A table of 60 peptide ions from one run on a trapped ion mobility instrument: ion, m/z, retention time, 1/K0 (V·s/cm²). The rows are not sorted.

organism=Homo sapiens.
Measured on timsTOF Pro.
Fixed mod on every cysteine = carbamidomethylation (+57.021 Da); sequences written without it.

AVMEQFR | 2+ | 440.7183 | 32.0 min | 0.777
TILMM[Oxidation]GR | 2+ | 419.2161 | 30.0 min | 0.767
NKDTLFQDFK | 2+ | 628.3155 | 44.3 min | 0.942
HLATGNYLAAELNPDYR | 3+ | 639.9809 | 57.5 min | 0.960
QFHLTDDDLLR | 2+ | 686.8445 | 56.9 min | 0.981
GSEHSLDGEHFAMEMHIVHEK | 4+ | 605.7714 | 44.7 min | 0.869
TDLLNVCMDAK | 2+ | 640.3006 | 56.3 min | 0.967
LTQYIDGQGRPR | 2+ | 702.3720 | 28.0 min | 1.022
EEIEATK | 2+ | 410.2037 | 10.7 min | 0.788
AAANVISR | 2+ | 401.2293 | 18.4 min | 0.761
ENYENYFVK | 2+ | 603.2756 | 48.5 min | 0.929
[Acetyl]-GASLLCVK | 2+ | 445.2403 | 30.1 min | 0.802
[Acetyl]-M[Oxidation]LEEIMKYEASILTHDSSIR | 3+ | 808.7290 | 69.0 min | 1.018
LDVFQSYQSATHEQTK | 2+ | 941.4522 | 48.7 min | 1.137
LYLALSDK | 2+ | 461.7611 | 49.2 min | 0.827
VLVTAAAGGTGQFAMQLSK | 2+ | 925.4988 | 66.3 min | 1.139
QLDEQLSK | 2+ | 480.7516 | 24.2 min | 0.815
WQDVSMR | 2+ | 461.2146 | 33.4 min | 0.805
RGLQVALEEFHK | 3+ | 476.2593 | 43.2 min | 0.800
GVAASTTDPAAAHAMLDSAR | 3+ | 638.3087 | 44.1 min | 0.917
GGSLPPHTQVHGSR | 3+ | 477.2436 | 14.9 min | 0.789
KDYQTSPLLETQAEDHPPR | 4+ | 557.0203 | 38.6 min | 0.818
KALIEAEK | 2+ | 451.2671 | 15.0 min | 0.820
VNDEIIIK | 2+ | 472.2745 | 40.0 min | 0.810
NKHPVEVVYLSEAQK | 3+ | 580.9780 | 34.8 min | 0.869
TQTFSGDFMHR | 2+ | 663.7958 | 39.3 min | 0.947
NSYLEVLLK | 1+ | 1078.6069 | 70.5 min | 1.212
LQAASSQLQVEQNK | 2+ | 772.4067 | 33.1 min | 1.007
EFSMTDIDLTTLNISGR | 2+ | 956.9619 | 89.5 min | 1.150
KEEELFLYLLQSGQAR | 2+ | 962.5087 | 81.3 min | 1.157
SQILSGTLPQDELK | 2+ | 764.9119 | 57.7 min | 1.011
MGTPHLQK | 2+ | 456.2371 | 18.6 min | 0.808
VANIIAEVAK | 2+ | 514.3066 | 52.6 min | 0.840
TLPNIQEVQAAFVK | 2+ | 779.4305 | 77.2 min | 1.055
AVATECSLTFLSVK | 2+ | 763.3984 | 67.4 min | 1.025
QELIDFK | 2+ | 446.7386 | 48.1 min | 0.804
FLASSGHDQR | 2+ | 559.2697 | 14.1 min | 0.902
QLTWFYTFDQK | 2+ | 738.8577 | 79.6 min | 1.011
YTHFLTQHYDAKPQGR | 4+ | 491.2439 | 27.8 min | 0.825
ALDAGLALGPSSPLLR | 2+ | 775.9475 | 77.4 min | 1.045
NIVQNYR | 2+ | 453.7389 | 24.8 min | 0.804
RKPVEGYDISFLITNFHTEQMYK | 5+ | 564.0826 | 74.8 min | 0.858
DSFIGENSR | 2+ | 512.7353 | 30.8 min | 0.836
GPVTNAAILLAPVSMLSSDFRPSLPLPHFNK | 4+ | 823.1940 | 105.3 min | 1.002
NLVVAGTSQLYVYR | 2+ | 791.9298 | 63.8 min | 1.044
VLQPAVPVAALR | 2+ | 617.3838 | 60.5 min | 0.924
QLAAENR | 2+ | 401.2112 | 0.8 min | 0.773
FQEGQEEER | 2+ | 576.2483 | 17.2 min | 0.880
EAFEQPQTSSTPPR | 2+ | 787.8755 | 33.1 min | 1.002
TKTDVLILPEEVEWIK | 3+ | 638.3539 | 83.0 min | 0.869
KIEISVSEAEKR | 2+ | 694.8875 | 29.4 min | 1.012
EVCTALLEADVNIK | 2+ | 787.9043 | 66.9 min | 1.126
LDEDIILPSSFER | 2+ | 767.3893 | 74.1 min | 1.023
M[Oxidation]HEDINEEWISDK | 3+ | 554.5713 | 42.0 min | 0.773
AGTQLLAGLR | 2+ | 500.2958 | 50.2 min | 0.832
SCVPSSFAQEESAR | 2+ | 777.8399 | 38.5 min | 1.013
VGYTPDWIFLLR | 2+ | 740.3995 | 99.6 min | 1.010
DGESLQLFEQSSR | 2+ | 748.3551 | 58.2 min | 0.993
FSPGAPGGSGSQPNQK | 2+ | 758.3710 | 40.9 min | 1.014
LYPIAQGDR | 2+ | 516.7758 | 34.6 min | 0.853